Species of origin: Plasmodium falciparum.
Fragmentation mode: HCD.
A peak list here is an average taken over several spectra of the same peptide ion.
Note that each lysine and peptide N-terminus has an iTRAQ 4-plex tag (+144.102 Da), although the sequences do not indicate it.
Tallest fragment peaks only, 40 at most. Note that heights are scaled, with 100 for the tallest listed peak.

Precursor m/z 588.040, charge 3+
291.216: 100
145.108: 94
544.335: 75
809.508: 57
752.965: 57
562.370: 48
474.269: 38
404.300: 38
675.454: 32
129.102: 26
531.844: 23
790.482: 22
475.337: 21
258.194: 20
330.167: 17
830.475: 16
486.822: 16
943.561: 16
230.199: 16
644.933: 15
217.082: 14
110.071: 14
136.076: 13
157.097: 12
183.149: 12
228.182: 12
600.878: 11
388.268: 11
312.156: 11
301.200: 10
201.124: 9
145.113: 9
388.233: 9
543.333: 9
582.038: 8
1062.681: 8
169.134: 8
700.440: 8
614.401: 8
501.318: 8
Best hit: ISEIIKDISALK
Reliability: 0.99
Calculated monoisotopic mass: 1761.0977 Da | From protein: Probable prefoldin subunit 6 (PFD6, Q8I3Y6) | Position in protein: 6-17
Peaks accounted for: {"whole tag": 145.11, "int IS": 201.12, "int SE": 217.08, "a1": 230.20, "b1": 258.19, "y1": 291.22, "int SEI-H2O": 312.16, "int SEI": 330.17, "int KD": 388.23, "y2": 404.30, "b3": 474.27, "y3": 475.34, "b6++": 486.82, "int IKD": 501.32, "y7++": 531.84, "b7++": 544.34, "y4": 562.37, "precursor-H2O+++": 582.04, "b8++": 600.88, "int IIKD": 614.40, "y9++": 644.93, "y5": 675.45, "b5": 700.44, "y11++": 752.97, "y6": 790.48, "y7": 1062.68}